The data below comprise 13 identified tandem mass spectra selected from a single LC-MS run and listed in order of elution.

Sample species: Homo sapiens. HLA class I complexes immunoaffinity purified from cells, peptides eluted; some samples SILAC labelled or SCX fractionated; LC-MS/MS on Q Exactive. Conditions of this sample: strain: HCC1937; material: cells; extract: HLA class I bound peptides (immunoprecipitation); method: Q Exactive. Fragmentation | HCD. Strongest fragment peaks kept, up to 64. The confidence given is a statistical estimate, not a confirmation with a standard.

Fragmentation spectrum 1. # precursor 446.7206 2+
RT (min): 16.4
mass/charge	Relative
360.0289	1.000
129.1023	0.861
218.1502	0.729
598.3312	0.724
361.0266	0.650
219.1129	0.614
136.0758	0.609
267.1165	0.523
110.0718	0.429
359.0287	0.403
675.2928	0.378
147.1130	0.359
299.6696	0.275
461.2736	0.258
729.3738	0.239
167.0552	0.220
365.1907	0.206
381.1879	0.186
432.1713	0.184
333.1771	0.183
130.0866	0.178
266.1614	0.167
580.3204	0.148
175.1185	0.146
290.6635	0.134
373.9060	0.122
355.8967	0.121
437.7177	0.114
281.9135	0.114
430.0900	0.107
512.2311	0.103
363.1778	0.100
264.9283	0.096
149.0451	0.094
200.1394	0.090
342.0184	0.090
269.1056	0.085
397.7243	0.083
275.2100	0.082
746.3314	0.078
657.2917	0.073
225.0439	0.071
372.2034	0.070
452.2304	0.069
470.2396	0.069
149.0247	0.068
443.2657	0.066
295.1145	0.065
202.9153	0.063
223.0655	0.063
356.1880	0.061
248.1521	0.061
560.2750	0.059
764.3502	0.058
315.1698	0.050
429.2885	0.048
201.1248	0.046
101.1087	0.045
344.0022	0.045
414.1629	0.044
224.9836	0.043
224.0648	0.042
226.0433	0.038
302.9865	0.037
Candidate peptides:
  YMHKDAK 99%
Elemental formula: C39H61N11O11S; Calculated monoisotopic mass: 891.4273 Da; Matched intensity: 60%; Backbone bonds with an ion: 6 of 6; Stretches of unproven order: none
Annotation: 101.1087 = Imm-K | 110.0718 = Imm-H | 129.1023 = y1-H2O | 130.0866 = y1-NH3 | 136.0758 = Imm-Y | 147.1130 = y1 | 200.1394 = y2-H2O | 201.1248 = y2-NH3 | 218.1502 = y2 | 266.1614 = internal HK | 267.1165 = a2 | 269.1056 = internal MH | 290.6635 = y5-H2O(2+) | 295.1145 = b2 | 299.6696 = y5(2+) | 315.1698 = y3-H2O | 333.1771 = y3 | 356.1880 = y6-H2O(2+) | 365.1907 = y6(2+) | 381.1879 = internal HKD | 414.1629 = b3-H2O | 432.1713 = b3 | 437.7177 = prec-H2O(2+) | 443.2657 = y4-H2O | 461.2736 = y4 | 512.2311 = internal MHKD | 580.3204 = y5-H2O | 598.3312 = y5 | 675.2928 = b5 | 729.3738 = y6 | 746.3314 = b6

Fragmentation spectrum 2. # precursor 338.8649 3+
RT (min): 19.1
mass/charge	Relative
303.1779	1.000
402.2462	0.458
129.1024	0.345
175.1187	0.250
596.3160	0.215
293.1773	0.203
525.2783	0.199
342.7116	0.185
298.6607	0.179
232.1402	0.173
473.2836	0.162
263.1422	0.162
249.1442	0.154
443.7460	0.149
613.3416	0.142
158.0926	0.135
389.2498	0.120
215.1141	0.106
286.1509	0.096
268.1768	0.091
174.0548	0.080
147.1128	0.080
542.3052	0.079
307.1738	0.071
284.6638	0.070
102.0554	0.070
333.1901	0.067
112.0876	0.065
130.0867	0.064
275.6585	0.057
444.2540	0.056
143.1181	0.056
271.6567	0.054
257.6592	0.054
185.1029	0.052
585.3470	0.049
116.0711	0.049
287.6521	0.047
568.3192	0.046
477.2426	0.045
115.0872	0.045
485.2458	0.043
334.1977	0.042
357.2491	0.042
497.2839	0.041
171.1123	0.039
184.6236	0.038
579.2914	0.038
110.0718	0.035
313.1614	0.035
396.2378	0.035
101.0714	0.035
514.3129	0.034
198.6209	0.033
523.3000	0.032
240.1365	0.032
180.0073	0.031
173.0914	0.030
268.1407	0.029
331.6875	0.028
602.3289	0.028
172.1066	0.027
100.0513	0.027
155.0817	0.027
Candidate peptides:
  KRQEAVAGR 99%
Elemental formula: C41H75N17O13; Calculated monoisotopic mass: 1013.5730 Da; Matched intensity: 65%; Backbone bonds with an ion: 7 of 8; Stretches of unproven order: R2-Q3
Annotation: 101.0714 = Imm-Q | 102.0554 = Imm-E | 112.0876 = Imm-R-NH3 | 143.1181 = internal AV-CO | 158.0926 = y1-NH3 | 171.1123 = internal AV | 175.1187 = y1 | 198.6209 = b3-NH3(2+) | 215.1141 = y2-NH3 | 232.1402 = y2 | 263.1422 = b4-NH3(2+) | 268.1768 = b2-NH3 | 271.6567 = b4(2+) | 286.1509 = y3-NH3 | 298.6607 = b5-NH3(2+) | 303.1779 = y3 | 307.1738 = b5(2+) | 333.1901 = prec-NH3(3+) | 396.2378 = b3-NH3 | 402.2462 = y4 | 443.7460 = y8(2+) | 473.2836 = y5 | 485.2458 = internal RQEA | 514.3129 = a4 | 525.2783 = b4-NH3 | 542.3052 = b4 | 585.3470 = a5 | 596.3160 = b5-NH3 | 602.3289 = y6 | 613.3416 = b5

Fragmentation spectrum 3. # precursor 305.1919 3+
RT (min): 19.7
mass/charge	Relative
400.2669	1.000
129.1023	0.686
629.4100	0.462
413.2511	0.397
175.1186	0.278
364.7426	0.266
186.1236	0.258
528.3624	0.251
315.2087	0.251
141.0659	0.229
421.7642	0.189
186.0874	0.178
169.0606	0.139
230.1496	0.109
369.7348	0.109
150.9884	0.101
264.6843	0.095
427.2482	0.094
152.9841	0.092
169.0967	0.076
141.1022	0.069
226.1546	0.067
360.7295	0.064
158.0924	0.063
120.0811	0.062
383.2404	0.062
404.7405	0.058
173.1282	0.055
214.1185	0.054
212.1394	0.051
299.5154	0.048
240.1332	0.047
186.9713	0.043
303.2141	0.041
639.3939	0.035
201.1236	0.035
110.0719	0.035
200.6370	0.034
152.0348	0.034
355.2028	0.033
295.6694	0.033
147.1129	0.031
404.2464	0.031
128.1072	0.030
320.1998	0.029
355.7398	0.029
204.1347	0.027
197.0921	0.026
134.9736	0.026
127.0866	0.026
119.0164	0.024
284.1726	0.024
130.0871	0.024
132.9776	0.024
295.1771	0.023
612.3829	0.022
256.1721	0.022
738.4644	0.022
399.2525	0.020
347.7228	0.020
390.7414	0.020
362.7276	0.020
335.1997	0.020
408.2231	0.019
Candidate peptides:
  ANVTKPKR 99%
Elemental formula: C39H72N14O11; Calculated monoisotopic mass: 912.5505 Da; Matched intensity: 65%; Backbone bonds with an ion: 7 of 7; Stretches of unproven order: none
Annotation: 158.0924 = a2 | 169.0606 = b2-NH3 | 173.1282 = internal VT-CO | 175.1186 = y1 | 186.0874 = b2 | 186.1236 = internal NV-CO | 200.6370 = y3(2+) | 201.1236 = internal VT | 212.1394 = internal TK-H2O | 214.1185 = internal NV | 226.1546 = internal KP | 230.1496 = internal TK | 256.1721 = y4-NH3(2+) | 264.6843 = y4(2+) | 299.5154 = prec-NH3(3+) | 303.2141 = y2 | 315.2087 = y5(2+) | 355.7398 = y6-H2O(2+) | 364.7426 = y6(2+) | 383.2404 = y3-NH3 | 400.2669 = y3 | 413.2511 = y7-NH3(2+) | 421.7642 = y7(2+) | 528.3624 = y4 | 612.3829 = y5-NH3 | 629.4100 = y5

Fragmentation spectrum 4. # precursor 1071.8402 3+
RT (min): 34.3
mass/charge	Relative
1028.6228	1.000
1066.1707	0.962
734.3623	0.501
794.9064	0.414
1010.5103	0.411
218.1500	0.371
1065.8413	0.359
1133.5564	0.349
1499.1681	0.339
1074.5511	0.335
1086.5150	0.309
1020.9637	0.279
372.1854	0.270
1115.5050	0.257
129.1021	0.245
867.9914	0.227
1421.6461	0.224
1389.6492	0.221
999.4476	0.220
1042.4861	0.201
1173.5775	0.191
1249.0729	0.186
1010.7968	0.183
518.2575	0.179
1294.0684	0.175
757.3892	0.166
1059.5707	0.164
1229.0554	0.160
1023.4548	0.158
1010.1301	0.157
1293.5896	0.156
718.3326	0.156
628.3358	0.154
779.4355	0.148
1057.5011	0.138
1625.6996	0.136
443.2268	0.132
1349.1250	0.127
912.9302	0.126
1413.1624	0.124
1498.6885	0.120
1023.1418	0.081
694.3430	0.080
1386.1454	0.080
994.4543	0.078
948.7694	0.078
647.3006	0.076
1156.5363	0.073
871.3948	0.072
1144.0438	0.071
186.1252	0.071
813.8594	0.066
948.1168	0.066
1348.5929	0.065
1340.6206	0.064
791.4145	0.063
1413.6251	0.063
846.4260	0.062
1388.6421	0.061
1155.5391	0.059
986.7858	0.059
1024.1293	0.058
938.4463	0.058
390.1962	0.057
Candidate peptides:
  GKADAGKEGNNPAENGDAKTDQAQKAEGAGDAK 90%
Elemental formula: C128H209N43O54; Calculated monoisotopic mass: 3212.4930 Da; Matched intensity: 52%; Backbone bonds with an ion: 15 of 32; Stretches of unproven order: G1-K2, A3-D4, G6-K7, G9-N11, P12-D17, A18-K19, T20-D21, Q22-Q24, G28-A29, G30-D31, A32-K33
Annotation: 129.1021 = y1-H2O | 186.1252 = b2 | 218.1500 = y2 | 372.1854 = b4 | 390.1962 = y4 | 443.2268 = b5 | 518.2575 = y6 | 628.3358 = b7 | 647.3006 = y7 | 718.3326 = y8 | 757.3892 = b8 | 794.9064 = y16(2+) | 846.4260 = y9 | 912.9302 = b19(2+) | 1010.1301 = y31(3+) | 1020.9637 = b21(2+) | 1042.4861 = b11 | 1065.8413 = prec-H2O(3+) | 1066.1707 = prec-NH3(3+) | 1086.5150 = y22(2+) | 1156.5363 = y12-NH3 | 1173.5775 = y12 | 1229.0554 = y25(2+) | 1293.5896 = y26(2+) | 1349.1250 = y27-NH3(2+) | 1386.1454 = y28(2+) | 1389.6492 = y14 | 1413.1624 = y29-NH3(2+) | 1421.6461 = y29(2+) | 1498.6885 = b31(2+) | 1625.6996 = b17

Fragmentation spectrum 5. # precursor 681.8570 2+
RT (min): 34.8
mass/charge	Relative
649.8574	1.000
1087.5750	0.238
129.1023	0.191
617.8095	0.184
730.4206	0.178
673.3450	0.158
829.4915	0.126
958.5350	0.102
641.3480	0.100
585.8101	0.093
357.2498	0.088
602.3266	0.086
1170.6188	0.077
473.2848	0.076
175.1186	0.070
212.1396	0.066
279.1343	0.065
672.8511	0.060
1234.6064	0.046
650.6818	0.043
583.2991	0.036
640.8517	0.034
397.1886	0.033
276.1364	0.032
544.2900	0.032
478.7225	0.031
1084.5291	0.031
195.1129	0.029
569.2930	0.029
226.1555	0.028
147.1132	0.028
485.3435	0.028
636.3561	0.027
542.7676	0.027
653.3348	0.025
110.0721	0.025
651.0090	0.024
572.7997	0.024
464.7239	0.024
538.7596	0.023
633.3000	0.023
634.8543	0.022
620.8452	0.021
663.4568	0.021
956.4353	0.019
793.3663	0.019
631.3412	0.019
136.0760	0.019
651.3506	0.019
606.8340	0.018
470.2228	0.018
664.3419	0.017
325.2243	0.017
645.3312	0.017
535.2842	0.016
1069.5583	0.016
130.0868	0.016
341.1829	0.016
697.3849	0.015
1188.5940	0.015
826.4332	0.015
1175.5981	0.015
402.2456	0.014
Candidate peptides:
  KM[Oxidation]EEVKEANIR 99%
Elemental formula: C56H99N17O20S; Calculated monoisotopic mass: 1361.6973 Da; Matched intensity: 70%; Backbone bonds with an ion: 9 of 10; Stretches of unproven order: N9-I10
Annotation: 175.1186 = y1 | 212.1396 = b2-CH4SO | 276.1364 = b2 | 341.1829 = b3-CH4SO | 402.2456 = y3 | 470.2228 = b4-CH4SO | 473.2848 = y4 | 535.2842 = y9-H2O(2+) | 544.2900 = y9(2+) | 569.2930 = b5-CH4SO | 585.8101 = y10-CH4SO(2+) | 602.3266 = y5 | 617.8095 = y10(2+) | 633.3000 = b5 | 649.8574 = prec-CH4SO(2+) | 672.8511 = prec-H2O(2+) | 673.3450 = prec-NH3(2+) | 697.3849 = b6-CH4SO | 730.4206 = y6 | 826.4332 = b7-CH4SO | 829.4915 = y7 | 958.5350 = y8 | 1069.5583 = y9-H2O | 1087.5750 = y9 | 1170.6188 = y10-CH4SO | 1188.5940 = b10 | 1234.6064 = y10

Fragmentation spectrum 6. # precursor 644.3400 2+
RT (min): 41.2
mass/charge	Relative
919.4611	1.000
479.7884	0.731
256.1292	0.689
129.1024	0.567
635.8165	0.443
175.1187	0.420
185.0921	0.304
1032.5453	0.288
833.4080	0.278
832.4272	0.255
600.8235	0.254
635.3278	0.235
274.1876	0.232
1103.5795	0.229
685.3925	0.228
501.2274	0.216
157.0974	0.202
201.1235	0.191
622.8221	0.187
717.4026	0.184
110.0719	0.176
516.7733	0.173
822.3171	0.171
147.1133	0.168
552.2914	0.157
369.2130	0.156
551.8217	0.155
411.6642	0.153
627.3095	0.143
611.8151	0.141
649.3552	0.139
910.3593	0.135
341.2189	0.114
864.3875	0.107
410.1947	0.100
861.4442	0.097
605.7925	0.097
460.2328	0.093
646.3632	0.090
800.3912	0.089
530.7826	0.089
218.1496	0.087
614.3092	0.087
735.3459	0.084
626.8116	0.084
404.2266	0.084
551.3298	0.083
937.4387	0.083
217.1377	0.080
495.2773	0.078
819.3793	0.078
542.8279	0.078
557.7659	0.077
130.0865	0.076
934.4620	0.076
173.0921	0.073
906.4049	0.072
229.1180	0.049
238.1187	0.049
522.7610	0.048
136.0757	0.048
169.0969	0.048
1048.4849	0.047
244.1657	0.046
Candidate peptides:
  SPALSDANKASAR 99%
Elemental formula: C52H90N18O20; Calculated monoisotopic mass: 1286.6579 Da; Matched intensity: 49%; Backbone bonds with an ion: 9 of 12; Stretches of unproven order: N8-K9, A10-A12
Annotation: 157.0974 = a2 | 169.0969 = internal PA | 175.1187 = y1 | 185.0921 = b2 | 201.1235 = internal LS | 238.1187 = b3-H2O | 256.1292 = b3 | 341.2189 = a4 | 369.2130 = b4 | 404.2266 = y4 | 460.2328 = y9(2+) | 516.7733 = y10(2+) | 552.2914 = y11(2+) | 600.8235 = y12(2+) | 635.3278 = prec-H2O(2+) | 635.8165 = prec-NH3(2+) | 646.3632 = y6 | 717.4026 = y7 | 832.4272 = y8 | 919.4611 = y9 | 1032.5453 = y10 | 1103.5795 = y11

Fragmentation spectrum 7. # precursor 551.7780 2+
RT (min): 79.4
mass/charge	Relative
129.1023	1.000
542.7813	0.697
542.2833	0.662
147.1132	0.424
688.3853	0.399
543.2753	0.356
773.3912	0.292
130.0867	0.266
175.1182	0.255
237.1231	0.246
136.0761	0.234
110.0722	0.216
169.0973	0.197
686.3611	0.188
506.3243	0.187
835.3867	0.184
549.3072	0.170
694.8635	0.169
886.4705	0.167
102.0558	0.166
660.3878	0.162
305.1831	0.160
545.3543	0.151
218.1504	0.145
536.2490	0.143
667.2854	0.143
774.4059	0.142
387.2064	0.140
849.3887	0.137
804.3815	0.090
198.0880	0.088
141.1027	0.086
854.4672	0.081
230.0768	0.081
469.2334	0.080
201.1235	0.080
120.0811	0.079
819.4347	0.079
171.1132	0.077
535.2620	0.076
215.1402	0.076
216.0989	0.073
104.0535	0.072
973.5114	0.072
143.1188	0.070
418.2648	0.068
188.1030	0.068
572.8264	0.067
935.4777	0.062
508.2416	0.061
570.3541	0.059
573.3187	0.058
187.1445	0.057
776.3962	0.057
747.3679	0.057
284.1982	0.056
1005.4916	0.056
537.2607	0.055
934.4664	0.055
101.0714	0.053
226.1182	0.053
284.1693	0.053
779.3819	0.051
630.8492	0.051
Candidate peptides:
  QSLSHMLSAK with an M+1 precursor 90%
Elemental formula: C46H80N14O15S; Calculated monoisotopic mass: 1100.5648 Da; Matched intensity: 55%; Backbone bonds with an ion: 9 of 9; Stretches of unproven order: none
Annotation: 101.0714 = a1 | 104.0535 = Imm-M | 110.0722 = Imm-H | 129.1023 = y1-H2O | 130.0867 = y1-NH3 | 147.1132 = y1 | 188.1030 = a2 | 198.0880 = b2-H2O | 201.1235 = y2-NH3 | 216.0989 = b2 | 218.1504 = y2 | 305.1831 = y3 | 387.2064 = y7(2+) | 418.2648 = y4 | 469.2334 = b9-H2O(2+) | 535.2620 = b5-H2O | 536.2490 = b5-NH3 | 542.2833 = prec-H2O(2+) | 542.7813 = prec-NH3(2+) | 549.3072 = y5 | 667.2854 = b6-NH3 | 686.3611 = y6 | 773.3912 = y7 | 779.3819 = b7-H2O | 886.4705 = y8 | 973.5114 = y9

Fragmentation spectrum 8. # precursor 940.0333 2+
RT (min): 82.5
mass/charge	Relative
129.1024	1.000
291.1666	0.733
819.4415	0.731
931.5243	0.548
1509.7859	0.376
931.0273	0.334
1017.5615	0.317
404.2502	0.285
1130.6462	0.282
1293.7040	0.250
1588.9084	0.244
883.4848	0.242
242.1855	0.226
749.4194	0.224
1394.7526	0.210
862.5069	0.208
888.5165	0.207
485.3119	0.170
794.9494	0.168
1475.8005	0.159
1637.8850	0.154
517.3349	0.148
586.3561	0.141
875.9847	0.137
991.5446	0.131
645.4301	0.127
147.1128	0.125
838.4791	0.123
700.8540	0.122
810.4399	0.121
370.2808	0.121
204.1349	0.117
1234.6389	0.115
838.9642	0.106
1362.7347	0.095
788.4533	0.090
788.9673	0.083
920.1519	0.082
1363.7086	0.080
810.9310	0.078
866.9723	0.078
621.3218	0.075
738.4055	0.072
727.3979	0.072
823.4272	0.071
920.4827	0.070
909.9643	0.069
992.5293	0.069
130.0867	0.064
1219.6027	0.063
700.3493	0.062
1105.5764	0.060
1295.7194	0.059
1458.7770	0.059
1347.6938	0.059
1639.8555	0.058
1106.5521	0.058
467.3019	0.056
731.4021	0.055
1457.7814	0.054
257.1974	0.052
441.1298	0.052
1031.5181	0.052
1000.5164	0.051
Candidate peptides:
  LKKDTYIENEKLISGK 99%
Elemental formula: C84H143N21O27; Calculated monoisotopic mass: 1878.0462 Da; Matched intensity: 85%; Backbone bonds with an ion: 15 of 15; Stretches of unproven order: none
Annotation: 129.1024 = y1-H2O | 130.0867 = y1-NH3 | 147.1128 = y1 | 204.1349 = y2 | 242.1855 = b2 | 257.1974 = internal KK | 291.1666 = y3 | 370.2808 = b3 | 404.2502 = y4 | 467.3019 = b4-H2O | 485.3119 = b4 | 517.3349 = y5 | 586.3561 = b5 | 645.4301 = y6 | 731.4021 = b6-H2O | 738.4055 = b12(2+) | 749.4194 = b6 | 794.9494 = b13(2+) | 810.4399 = y14-H2O(2+) | 810.9310 = y14-NH3(2+) | 819.4415 = y14(2+) | 838.4791 = b14(2+) | 862.5069 = b7 | 866.9723 = b15(2+) | 883.4848 = y15(2+) | 888.5165 = y8 | 931.0273 = prec-H2O(2+) | 931.5243 = prec-NH3(2+) | 991.5446 = b8 | 1000.5164 = y9-NH3 | 1017.5615 = y9 | 1105.5764 = b9 | 1130.6462 = y10 | 1234.6389 = b10 | 1293.7040 = y11 | 1362.7347 = b11 | 1394.7526 = y12 | 1457.7814 = b12-H2O | 1458.7770 = b12-NH3 | 1475.8005 = b12 | 1509.7859 = y13 | 1588.9084 = b13 | 1637.8850 = y14

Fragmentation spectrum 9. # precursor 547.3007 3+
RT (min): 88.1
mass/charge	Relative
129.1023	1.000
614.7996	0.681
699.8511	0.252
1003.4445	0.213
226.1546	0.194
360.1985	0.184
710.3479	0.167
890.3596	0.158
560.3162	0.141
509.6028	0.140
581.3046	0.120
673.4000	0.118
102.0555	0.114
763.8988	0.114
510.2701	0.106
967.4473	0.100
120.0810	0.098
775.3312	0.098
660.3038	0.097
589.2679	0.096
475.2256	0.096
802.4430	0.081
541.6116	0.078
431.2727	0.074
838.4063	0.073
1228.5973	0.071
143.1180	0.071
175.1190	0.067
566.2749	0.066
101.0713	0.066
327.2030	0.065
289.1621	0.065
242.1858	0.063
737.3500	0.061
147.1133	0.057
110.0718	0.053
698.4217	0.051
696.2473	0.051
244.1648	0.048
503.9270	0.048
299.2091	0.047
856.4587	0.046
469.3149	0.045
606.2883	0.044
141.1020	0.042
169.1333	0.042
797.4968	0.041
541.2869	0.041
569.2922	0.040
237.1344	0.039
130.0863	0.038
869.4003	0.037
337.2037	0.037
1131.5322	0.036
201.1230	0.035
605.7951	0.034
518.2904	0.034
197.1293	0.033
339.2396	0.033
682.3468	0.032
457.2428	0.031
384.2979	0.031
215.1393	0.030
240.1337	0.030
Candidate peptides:
  IKGIPKLDDANDAGGR 99%
Elemental formula: C69H118N22O24; Calculated monoisotopic mass: 1638.8689 Da; Matched intensity: 46%; Backbone bonds with an ion: 14 of 15; Stretches of unproven order: none
Annotation: 141.1020 = b3-H2O(2+) | 175.1190 = y1 | 226.1546 = internal PK | 242.1858 = b2 | 289.1621 = y3 | 299.2091 = b3 | 339.2396 = internal IPK | 360.1985 = y4 | 475.2256 = y5 | 509.6028 = y15(3+) | 566.2749 = y11(2+) | 569.2922 = internal PKLDD | 589.2679 = y6 | 605.7951 = y12-H2O(2+) | 606.2883 = y12-NH3(2+) | 614.7996 = y12(2+) | 660.3038 = y7 | 699.8511 = y14(2+) | 763.8988 = y15(2+) | 775.3312 = y8 | 890.3596 = y9 | 1003.4445 = y10 | 1131.5322 = y11 | 1228.5973 = y12

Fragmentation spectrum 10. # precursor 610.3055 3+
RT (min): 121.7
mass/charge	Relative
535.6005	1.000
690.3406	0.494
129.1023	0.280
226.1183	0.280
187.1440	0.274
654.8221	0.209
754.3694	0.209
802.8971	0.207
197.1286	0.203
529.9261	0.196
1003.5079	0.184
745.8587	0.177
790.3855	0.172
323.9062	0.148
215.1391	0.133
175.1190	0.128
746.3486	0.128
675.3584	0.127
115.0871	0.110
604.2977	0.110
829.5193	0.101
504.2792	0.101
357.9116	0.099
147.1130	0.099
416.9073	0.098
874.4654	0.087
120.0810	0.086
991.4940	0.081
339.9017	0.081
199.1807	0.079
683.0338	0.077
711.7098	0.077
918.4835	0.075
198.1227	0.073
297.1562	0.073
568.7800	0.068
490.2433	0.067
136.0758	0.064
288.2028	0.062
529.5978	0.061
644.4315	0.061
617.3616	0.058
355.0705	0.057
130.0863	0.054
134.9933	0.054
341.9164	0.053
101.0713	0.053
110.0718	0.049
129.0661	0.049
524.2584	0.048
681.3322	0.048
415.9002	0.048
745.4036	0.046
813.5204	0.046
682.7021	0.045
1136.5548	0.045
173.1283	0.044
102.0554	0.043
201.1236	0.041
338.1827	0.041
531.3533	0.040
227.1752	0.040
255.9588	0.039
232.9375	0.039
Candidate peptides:
  [Gln->pyro-Glu]-QIPQATASMKDGKWER 99%
Elemental formula: C79H125N23O25S; Calculated monoisotopic mass: 1827.8938 Da; Matched intensity: 47%; Backbone bonds with an ion: 11 of 15; Stretches of unproven order: Q1-I2, S8-M9, G12-K13, W14-E15
Annotation: 101.0713 = Imm-Q | 102.0554 = Imm-E | 175.1190 = y1 | 197.1286 = a2 | 297.1562 = internal PQA | 338.1827 = y5(2+) | 490.2433 = y3 | 535.6005 = y14(3+) | 568.7800 = y9(2+) | 604.2977 = y10(2+) | 654.8221 = y11(2+) | 675.3584 = y5 | 681.3322 = y12-H2O(2+) | 690.3406 = y12(2+) | 745.8587 = y13-NH3(2+) | 754.3694 = y13(2+) | 790.3855 = y6 | 802.8971 = y14(2+) | 918.4835 = y7 | 1136.5548 = y9

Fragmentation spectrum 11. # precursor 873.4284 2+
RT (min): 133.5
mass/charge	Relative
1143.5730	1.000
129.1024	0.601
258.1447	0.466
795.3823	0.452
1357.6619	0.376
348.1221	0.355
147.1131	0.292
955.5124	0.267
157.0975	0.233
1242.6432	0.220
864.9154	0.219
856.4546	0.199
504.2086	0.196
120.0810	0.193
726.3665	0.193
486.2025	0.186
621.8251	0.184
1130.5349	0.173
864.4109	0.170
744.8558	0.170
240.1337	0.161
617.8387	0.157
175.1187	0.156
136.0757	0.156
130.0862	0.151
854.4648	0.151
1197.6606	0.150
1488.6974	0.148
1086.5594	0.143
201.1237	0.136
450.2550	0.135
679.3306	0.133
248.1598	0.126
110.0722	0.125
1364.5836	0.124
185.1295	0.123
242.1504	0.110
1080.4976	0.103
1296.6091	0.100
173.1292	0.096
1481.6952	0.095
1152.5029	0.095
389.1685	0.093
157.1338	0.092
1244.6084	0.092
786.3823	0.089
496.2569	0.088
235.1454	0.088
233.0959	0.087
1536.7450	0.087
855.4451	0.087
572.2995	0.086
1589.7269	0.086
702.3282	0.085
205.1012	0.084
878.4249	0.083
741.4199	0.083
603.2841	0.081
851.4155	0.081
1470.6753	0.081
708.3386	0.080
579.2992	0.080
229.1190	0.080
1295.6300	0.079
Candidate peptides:
  GVTMDVGMTKFETTTK 99%
Elemental formula: C74H124N18O26S2; Calculated monoisotopic mass: 1744.8376 Da; Matched intensity: 73%; Backbone bonds with an ion: 13 of 15; Stretches of unproven order: G1-V2
Annotation: 120.0810 = Imm-F | 129.1024 = a2 | 130.0862 = y1-NH3 | 147.1131 = y1 | 157.0975 = b2 | 173.1292 = internal VT-CO | 201.1237 = internal VT | 205.1012 = internal TM-CO | 233.0959 = internal TM | 240.1337 = b3-H2O | 248.1598 = y2 | 258.1447 = b3 | 348.1221 = internal TMD | 450.2550 = y4 | 486.2025 = b5-H2O | 504.2086 = b5 | 572.2995 = y10(2+) | 579.2992 = y5 | 603.2841 = b6 | 621.8251 = y11(2+) | 679.3306 = y12(2+) | 726.3665 = y6 | 744.8558 = y13(2+) | 786.3823 = y14-H2O(2+) | 795.3823 = y14(2+) | 854.4648 = y7 | 864.4109 = prec-H2O(2+) | 864.9154 = prec-NH3(2+) | 955.5124 = y8 | 1086.5594 = y9 | 1143.5730 = y10 | 1242.6432 = y11 | 1296.6091 = b12 | 1357.6619 = y12 | 1470.6753 = y13-H2O | 1488.6974 = y13 | 1589.7269 = y14

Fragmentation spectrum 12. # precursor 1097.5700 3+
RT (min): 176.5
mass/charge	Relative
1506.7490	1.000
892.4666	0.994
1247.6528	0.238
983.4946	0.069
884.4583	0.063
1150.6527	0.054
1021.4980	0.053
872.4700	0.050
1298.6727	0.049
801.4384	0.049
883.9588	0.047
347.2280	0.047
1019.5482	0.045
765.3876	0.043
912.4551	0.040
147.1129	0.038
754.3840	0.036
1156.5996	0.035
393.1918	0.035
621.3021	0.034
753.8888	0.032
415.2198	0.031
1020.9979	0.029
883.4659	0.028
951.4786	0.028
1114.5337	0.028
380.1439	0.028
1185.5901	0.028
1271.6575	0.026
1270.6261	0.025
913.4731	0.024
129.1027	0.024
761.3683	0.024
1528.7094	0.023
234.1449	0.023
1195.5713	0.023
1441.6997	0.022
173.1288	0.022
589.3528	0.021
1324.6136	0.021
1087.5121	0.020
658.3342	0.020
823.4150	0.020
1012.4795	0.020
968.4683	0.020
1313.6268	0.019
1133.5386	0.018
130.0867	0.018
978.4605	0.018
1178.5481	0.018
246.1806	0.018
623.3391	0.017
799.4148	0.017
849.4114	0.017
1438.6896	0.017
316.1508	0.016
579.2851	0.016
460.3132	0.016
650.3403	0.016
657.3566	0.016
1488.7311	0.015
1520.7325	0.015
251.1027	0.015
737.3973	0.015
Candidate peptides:
  VSEIRHTADRWRVSLDVNHFAPDELTVK 90%
Elemental formula: C145H228N44O44; Calculated monoisotopic mass: 3289.6956 Da; Matched intensity: 40%; Backbone bonds with an ion: 13 of 27; Stretches of unproven order: V1-E3, I4-R12, V13-S14, L15-V17, P22-D23
Annotation: 129.1027 = y1-H2O | 130.0867 = y1-NH3 | 147.1129 = y1 | 246.1806 = y2 | 316.1508 = b3 | 347.2280 = y3 | 415.2198 = internal VSLD | 460.3132 = y4 | 589.3528 = y5 | 799.4148 = y14(2+) | 801.4384 = y7 | 872.4700 = y8 | 883.4659 = y16-H2O(2+) | 883.9588 = y16-NH3(2+) | 884.4583 = y16-NH3(2+) iso1 | 892.4666 = y16(2+) | 1019.5482 = y9 | 1156.5996 = y10 | 1270.6261 = y11

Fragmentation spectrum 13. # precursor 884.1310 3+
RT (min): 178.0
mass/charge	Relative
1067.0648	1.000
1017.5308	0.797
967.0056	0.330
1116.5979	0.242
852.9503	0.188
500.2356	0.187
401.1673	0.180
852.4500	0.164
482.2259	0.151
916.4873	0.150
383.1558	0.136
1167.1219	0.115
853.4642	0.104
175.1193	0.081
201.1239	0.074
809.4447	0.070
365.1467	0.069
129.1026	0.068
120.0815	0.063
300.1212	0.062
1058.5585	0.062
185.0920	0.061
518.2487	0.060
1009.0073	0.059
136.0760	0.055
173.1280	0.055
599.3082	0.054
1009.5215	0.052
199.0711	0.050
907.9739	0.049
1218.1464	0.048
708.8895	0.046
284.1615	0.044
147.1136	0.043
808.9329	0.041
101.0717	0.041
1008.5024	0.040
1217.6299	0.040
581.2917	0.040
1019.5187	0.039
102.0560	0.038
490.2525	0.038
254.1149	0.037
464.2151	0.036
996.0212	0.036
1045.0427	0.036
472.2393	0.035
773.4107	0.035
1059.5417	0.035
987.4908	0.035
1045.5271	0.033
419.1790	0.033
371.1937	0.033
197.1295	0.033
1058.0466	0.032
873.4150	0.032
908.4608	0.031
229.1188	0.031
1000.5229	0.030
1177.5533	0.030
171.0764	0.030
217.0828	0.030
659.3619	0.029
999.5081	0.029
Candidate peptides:
  ESTTVVTTQSAEVGAAETTLTELRR 90%
Elemental formula: C109H188N32O44; Calculated monoisotopic mass: 2649.3457 Da; Matched intensity: 72%; Backbone bonds with an ion: 13 of 24; Stretches of unproven order: E1-S2, G14-R24
Annotation: 101.0717 = Imm-Q | 102.0560 = a1 | 173.1280 = internal TV-CO | 175.1193 = y1 | 199.0711 = b2-H2O | 201.1239 = internal TV | 217.0828 = b2 | 229.1188 = internal EV | 300.1212 = b3-H2O | 401.1673 = b4-H2O | 419.1790 = b4 | 490.2525 = a5 | 500.2356 = b5-H2O | 518.2487 = b5 | 599.3082 = b6-H2O | 659.3619 = y12(2+) | 708.8895 = y13(2+) | 773.4107 = y14(2+) | 808.9329 = y15(2+) | 852.4500 = y16(2+) | 852.9503 = y16(2+) iso1 | 907.9739 = y17-NH3(2+) | 916.4873 = y17(2+) | 967.0056 = y18(2+) | 1009.0073 = y19-NH3(2+) | 1017.5308 = y19(2+) | 1058.5585 = y20-NH3(2+) | 1067.0648 = y20(2+) | 1116.5979 = y21(2+) | 1167.1219 = y22(2+)